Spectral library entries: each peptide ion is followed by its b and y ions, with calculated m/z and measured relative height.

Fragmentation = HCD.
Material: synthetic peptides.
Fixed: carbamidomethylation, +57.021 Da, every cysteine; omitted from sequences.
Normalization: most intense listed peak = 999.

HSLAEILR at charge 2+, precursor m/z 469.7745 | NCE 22
x=225.098 y=999 b2+;
x=601.367 y=333 y5+;
x=714.451 y=833 y6+;
x=801.483 y=999 y7+

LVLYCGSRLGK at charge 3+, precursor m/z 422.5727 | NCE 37
x=147.113 y=40 y1+;
x=204.134 y=50 y2+;
x=213.160 y=250 b2+;
x=317.218 y=40 y3+;
x=389.205 y=190 y7++;
x=470.737 y=100 y8++;
x=473.319 y=20 y4+;
x=527.279 y=10 y9++;
x=560.352 y=60 y5+;
x=617.373 y=639 y6+;
x=777.404 y=999 y7+;
x=940.467 y=310 y8+;
x=1053.551 y=20 y9+

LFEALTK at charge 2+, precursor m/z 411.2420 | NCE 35
x=147.113 y=310 y1+;
x=248.160 y=999 y2+;
x=261.160 y=170 b2+;
x=361.245 y=320 y3+;
x=390.202 y=10 b3+;
x=432.282 y=480 y4+;
x=461.239 y=50 b4+;
x=561.324 y=659 y5+;
x=708.393 y=599 y6+

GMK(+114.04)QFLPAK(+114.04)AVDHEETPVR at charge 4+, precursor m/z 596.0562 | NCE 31
x=175.119 y=120 y1+;
x=186.124 y=30 y3++;
x=189.069 y=20 b2+;
x=371.240 y=90 y3+;
x=431.207 y=90 b3+;
x=434.220 y=80 y7++;
x=472.288 y=140 y4+;
x=521.602 y=400 y13+++;
x=551.284 y=30 b13+++;
x=559.266 y=80 b4+;
x=576.786 y=110 y10++;
x=601.330 y=170 y5+;
x=697.855 y=260 y11++;
x=706.334 y=230 b5+;
x=730.373 y=160 y6+;
x=733.373 y=200 y12++;
x=781.900 y=999 y13++;
x=819.418 y=70 b6+;
x=838.442 y=30 y14++;
x=867.432 y=160 y7+;
x=982.459 y=160 y8+;
x=1081.527 y=100 y9+;
x=1152.564 y=120 y10+

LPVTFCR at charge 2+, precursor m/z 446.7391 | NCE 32
x=175.119 y=50 y1+;
x=211.144 y=120 b2+;
x=335.150 y=30 y2+;
x=390.197 y=390 y6++;
x=482.218 y=130 y3+;
x=583.266 y=999 y4+;
x=682.334 y=619 y5+;
x=779.387 y=300 y6+

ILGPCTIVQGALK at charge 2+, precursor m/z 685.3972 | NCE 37
x=147.113 y=290 y1+;
x=227.175 y=350 b2+;
x=260.197 y=250 y2+;
x=284.197 y=90 b3+;
x=331.234 y=100 y3+;
x=388.255 y=579 y4+;
x=495.276 y=30 y9++;
x=516.314 y=490 y5+;
x=543.802 y=539 y10++;
x=572.313 y=80 y11++;
x=615.382 y=999 y6+;
x=628.855 y=20 y12++;
x=642.328 y=30 b6+;
x=728.466 y=559 y7+;
x=829.514 y=889 y8+;
x=989.545 y=579 y9+;
x=1086.598 y=140 y10+;
x=1143.619 y=460 y11+;
x=1256.703 y=40 y12+

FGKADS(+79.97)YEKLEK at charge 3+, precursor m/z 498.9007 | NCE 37
x=147.113 y=999 y1+;
x=205.097 y=270 b2+;
x=259.171 y=60 y4++;
x=276.155 y=400 y2+;
x=333.192 y=90 b3+;
x=389.239 y=579 y3+;
x=404.229 y=200 b4+;
x=405.224 y=100 y6++;
x=517.334 y=529 y4+;
x=519.256 y=190 b5+;
x=646.377 y=390 y5+;
x=809.440 y=210 y6+

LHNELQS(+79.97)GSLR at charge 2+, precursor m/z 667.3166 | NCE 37
x=175.119 y=220 y1+;
x=251.150 y=999 b2+;
x=288.203 y=30 y2+;
x=365.193 y=160 b3+;
x=375.235 y=20 y3+;
x=432.257 y=170 y4+;
x=494.236 y=150 b4+;
x=607.320 y=20 b5+;
x=1083.483 y=60 y9+